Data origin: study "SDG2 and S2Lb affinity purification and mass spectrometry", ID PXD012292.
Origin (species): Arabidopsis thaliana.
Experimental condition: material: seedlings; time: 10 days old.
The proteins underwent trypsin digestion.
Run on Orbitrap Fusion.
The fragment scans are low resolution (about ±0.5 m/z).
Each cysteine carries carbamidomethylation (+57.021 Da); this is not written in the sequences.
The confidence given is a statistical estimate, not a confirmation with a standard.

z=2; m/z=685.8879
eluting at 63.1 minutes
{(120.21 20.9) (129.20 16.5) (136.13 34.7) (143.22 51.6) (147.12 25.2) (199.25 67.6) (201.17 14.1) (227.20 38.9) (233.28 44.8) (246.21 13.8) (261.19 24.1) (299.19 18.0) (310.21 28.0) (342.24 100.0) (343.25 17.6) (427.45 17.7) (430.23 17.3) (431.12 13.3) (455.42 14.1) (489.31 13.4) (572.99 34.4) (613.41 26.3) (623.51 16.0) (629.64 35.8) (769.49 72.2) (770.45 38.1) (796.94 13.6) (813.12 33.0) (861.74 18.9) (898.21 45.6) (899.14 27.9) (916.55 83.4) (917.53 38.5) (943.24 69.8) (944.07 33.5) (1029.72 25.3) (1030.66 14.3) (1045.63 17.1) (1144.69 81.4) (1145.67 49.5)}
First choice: ILDLFGVTHEVK [0.99]
PTMs: none
Molecular formula: C64H103N15O18
Calculated monoisotopic mass: 1369.7606 Da
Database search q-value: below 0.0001
Precursor neutral mass: 1369.761 Da
Fragment matches:
| m/z | ion |
|---|---|
| 147.12 | y1+ |
| 246.21 | y2+ |
| 613.41 | y5+ |
| 769.49 | y7+ |
| 916.55 | y8+ |
| 1029.72 | y9+ |
| 1144.69 | y10+ |
| 572.99 | y10++ |
| 629.64 | y11++ |
| 227.20 | b2+ |
| 342.24 | b3+ |
| 455.42 | b4+ |
| 129.20 | y1-H2O+ |
| 199.25 | a2+ |
| 427.45 | a4+ |
| 120.21 | F immonium |
| 770.45 | y7+ M+1 |
| 917.53 | y8+ M+1 |
| 1030.66 | y9+ M+1 |
| 1145.67 | y10+ M+1 |